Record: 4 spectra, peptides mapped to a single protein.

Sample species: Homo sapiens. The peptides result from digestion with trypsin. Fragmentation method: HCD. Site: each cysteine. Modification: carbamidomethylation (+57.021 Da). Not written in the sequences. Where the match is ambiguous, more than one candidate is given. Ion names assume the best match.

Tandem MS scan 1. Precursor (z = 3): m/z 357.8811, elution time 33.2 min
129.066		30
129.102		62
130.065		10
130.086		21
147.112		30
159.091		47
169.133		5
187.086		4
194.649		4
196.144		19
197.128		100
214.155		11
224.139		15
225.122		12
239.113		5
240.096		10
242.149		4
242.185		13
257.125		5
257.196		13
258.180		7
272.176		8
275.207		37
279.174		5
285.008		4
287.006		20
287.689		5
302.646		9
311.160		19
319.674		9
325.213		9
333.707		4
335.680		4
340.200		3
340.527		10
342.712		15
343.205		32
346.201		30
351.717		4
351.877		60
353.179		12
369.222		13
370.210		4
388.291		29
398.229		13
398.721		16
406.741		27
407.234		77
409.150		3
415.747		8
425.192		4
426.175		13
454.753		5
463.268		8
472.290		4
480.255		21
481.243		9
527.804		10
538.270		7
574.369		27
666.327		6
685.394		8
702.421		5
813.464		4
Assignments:
- 147.112: y(1)
- 275.207: y(2)
- 388.291: y(3)
- 194.649: y(3)²⁺
- 574.369: y(4)
- 287.689: y(4)²⁺
- 702.421: y(5)
- 351.717: y(5)²⁺
- 415.747: y(6)²⁺
- 472.290: y(7)²⁺
- 242.149: b(2)
- 370.210: b(3)
- 463.268: b(7)²⁺
- 129.102: y(1)-H2O
- 130.086: y(1)-NH3
- 257.196: y(2)-H2O
- 258.180: y(2)-NH3
- 279.174: y(4)-NH3²⁺
- 685.394: y(5)-NH3
- 343.205: y(5)-NH3²⁺
- 813.464: y(6)-NH3
- 407.234: y(6)-NH3²⁺
- 224.139: b(2)-H2O
- 225.122: b(2)-NH3
- 353.179: b(3)-NH3
- 480.255: b(4)-H2O
- 481.243: b(4)-NH3
- 454.753: b(7)-NH3²⁺
- 214.155: a(2)
- 351.877: precursor-H2O³⁺
- 242.185: int IK
- 257.125: int QQ
- 159.091: Imm-W
Sequence: QIQQWIKK
P(correct): 99%
Could also be: nothing close

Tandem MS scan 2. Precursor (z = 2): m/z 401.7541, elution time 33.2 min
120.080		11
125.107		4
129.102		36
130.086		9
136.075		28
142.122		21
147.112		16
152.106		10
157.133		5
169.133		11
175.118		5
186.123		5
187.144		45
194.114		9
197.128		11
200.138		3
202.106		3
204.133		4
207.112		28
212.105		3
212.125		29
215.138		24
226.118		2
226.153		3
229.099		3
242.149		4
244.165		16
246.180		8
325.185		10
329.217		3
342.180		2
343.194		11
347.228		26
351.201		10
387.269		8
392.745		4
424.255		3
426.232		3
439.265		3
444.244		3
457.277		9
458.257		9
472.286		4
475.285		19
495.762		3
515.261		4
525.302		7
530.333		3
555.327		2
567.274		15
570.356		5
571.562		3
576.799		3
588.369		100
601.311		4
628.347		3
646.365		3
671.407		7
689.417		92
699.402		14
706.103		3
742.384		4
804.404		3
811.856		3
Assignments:
- 147.112: y(1)
- 246.180: y(2)
- 347.228: y(3)
- 475.285: y(4)
- 588.369: y(5)
- 689.417: y(6)
- 215.138: b(2)
- 129.102: y(1)-H2O
- 130.086: y(1)-NH3
- 329.217: y(3)-H2O
- 457.277: y(4)-H2O
- 458.257: y(4)-NH3
- 570.356: y(5)-H2O
- 671.407: y(6)-H2O
- 197.128: b(2)-H2O
- 187.144: a(2)
- 392.745: precursor-H2O²⁺
- 242.149: int LQ
- 325.185: int TLQ-H2O
- 343.194: int TLQ
- 444.244: int TLQT
Sequence: LTLQTVK
P(correct): 99%
Could also be: nothing close

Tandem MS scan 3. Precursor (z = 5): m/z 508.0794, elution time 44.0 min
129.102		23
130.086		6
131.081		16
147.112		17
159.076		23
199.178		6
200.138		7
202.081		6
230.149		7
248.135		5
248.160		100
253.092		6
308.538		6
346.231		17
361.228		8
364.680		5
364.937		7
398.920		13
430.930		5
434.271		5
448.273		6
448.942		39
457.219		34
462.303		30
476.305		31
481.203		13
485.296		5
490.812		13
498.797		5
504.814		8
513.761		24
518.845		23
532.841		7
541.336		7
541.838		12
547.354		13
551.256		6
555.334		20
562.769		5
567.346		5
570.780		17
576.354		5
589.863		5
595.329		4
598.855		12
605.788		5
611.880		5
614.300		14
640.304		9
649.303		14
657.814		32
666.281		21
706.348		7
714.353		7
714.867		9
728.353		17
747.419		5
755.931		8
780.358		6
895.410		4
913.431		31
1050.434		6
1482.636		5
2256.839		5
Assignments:
- 147.112: y(1)
- 248.160: y(2)
- 728.353: y(6)
- 364.680: y(6)²⁺
- 913.431: y(8)
- 457.219: y(8)²⁺
- 513.761: y(9)²⁺
- 570.780: y(10)²⁺
- 614.300: y(11)²⁺
- 657.814: y(12)²⁺
- 714.353: y(13)²⁺
- 159.076: b(2)
- 498.797: b(9)²⁺
- 555.334: b(10)²⁺
- 611.880: b(11)²⁺
- 755.931: b(14)²⁺
- 129.102: y(1)-H2O
- 130.086: y(1)-NH3
- 230.149: y(2)-H2O
- 605.788: y(11)-NH3²⁺
- 649.303: y(12)-NH3²⁺
- 747.419: b(14)-NH3²⁺
- 131.081: a(2)
- 202.081: int SN
- 253.092: int HD
- 481.203: int HDLD
Sequence: TGPTLRKELILSSNIGQHDLDTK
P(correct): 99%
Could also be: nothing close

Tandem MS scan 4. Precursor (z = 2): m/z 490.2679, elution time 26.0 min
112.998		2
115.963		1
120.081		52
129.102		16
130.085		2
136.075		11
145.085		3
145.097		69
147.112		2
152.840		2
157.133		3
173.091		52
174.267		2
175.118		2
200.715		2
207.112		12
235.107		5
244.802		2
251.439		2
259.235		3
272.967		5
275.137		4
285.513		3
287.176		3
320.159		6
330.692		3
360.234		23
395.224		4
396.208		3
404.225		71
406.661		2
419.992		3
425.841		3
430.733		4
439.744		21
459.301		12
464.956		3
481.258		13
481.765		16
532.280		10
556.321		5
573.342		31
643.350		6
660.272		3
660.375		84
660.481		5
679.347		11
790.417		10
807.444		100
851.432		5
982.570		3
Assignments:
- 147.112: y(1)
- 360.234: y(3)
- 459.301: y(4)
- 573.342: y(5)
- 287.176: y(5)²⁺
- 660.375: y(6)
- 330.692: y(6)²⁺
- 807.444: y(7)
- 404.225: y(7)²⁺
- 439.744: y(8)²⁺
- 173.091: b(2)
- 320.159: b(3)
- 129.102: y(1)-H2O
- 130.085: y(1)-NH3
- 556.321: y(5)-NH3
- 643.350: y(6)-NH3
- 790.417: y(7)-NH3
- 395.224: y(7)-H2O²⁺
- 145.097: a(2)
- 481.258: precursor-H2O²⁺
- 207.112: int FS-CO
- 235.107: int FS
- 120.081: Imm-F
Sequence: TAFSNVGRK
P(correct): 99%
Could also be: nothing close

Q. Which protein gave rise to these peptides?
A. Translation initiation factor IF-3, mitochondrial (MTIF3, Q9H2K0).

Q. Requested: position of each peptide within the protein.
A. LTLQTVK (9-15), TAFSNVGRK (73-81), TGPTLRKELILSSNIGQHDLDTK (153-175), QIQQWIKK (178-185).

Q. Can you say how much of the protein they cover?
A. Coverage = 47/278 residues = 17%.